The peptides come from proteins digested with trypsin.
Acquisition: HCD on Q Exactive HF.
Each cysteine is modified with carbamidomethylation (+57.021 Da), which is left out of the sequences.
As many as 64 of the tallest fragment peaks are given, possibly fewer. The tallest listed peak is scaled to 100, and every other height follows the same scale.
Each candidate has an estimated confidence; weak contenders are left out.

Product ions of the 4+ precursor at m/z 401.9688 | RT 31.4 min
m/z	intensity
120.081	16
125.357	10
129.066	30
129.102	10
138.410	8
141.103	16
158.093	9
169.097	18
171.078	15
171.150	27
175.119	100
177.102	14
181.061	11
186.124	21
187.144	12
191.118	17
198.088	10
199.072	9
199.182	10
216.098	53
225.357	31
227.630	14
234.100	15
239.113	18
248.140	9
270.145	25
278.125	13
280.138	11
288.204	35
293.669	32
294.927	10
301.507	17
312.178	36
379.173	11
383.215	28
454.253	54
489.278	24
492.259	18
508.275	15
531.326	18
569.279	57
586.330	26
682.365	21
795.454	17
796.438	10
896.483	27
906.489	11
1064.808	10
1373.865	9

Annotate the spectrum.
175.119 -> y(1); 312.178 -> y(2); 383.215 -> y(3); 454.253 -> y(4); 227.630 -> y(4)++; 569.279 -> y(5); 682.365 -> y(6); 795.454 -> y(7); 216.098 -> b(2); 158.093 -> y(1)-NH3; 508.275 -> y(9)-H2O++; 198.088 -> b(2)-H2O; 199.072 -> b(2)-NH3; 239.113 -> internal-TH

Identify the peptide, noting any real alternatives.
- TNVVGTHTLIDAAHR 0.99

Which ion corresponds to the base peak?
m/z 175.119 corresponds to y(1), i.e. the last residue (R), charge 1+.